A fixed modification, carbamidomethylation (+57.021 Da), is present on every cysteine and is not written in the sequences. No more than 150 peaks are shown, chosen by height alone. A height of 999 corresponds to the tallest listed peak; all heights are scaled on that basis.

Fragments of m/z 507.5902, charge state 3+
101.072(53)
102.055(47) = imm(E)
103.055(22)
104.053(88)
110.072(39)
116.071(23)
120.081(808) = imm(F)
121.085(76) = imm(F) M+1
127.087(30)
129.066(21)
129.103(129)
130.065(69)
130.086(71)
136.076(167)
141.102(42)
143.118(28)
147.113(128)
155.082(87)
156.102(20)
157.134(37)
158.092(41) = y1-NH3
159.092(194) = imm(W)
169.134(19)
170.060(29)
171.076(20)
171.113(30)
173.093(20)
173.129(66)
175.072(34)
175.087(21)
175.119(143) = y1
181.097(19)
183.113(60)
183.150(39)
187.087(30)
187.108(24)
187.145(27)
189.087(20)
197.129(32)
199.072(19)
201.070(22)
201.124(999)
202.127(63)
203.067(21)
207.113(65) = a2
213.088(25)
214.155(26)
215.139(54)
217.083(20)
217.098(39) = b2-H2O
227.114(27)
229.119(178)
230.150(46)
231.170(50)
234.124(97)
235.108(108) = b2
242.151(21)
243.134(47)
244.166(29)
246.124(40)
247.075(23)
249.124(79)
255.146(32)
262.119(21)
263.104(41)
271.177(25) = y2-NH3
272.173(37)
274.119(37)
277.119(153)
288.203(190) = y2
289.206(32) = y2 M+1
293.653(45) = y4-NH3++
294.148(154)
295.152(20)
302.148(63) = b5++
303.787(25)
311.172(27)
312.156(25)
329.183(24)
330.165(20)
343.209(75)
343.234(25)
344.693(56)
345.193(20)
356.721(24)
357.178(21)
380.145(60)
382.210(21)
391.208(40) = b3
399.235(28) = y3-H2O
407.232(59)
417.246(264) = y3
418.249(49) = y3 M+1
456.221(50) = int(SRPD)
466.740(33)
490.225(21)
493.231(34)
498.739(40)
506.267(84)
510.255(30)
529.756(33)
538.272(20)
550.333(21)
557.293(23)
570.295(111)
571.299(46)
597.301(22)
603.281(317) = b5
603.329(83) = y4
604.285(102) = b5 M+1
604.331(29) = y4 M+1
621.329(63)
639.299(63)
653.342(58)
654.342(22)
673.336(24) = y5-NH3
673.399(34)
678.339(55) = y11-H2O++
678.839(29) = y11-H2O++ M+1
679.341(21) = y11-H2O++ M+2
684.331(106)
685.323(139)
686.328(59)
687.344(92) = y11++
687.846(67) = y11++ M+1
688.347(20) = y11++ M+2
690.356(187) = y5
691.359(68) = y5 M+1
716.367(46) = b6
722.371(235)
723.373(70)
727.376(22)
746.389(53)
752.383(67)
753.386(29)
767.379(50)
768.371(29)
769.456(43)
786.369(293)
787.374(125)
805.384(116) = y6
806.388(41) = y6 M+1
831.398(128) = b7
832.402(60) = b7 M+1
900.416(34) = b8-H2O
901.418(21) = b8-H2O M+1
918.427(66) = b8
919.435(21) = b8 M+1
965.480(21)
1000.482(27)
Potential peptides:
- FSRPDIDSWELR (confidence 99%)
Mods: none
Molecular formula: C68H101N19O21
Theoretical neutral mass: 1519.7419 Da
Intensity explained: 38%
Backbone bonds with an ion: 10 of 11
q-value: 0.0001
From protein: Cytochrome c oxidase subunit 5A, mitochondrial (LOC116286447, A0A6P8GZ86)
Precursor neutral mass: 1519.749 Da
Specificity: one end was not made by the enzyme

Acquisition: The sample analysed here came from Actinia fragacea. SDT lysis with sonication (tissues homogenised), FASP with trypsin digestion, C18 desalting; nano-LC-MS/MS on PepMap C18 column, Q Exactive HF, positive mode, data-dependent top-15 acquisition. Recorded for this sample: extract: SDT buffer protein extract, trypsin digest. Digestion: trypsin. Precursors were fragmented using HCD; instrument: Q Exactive HF.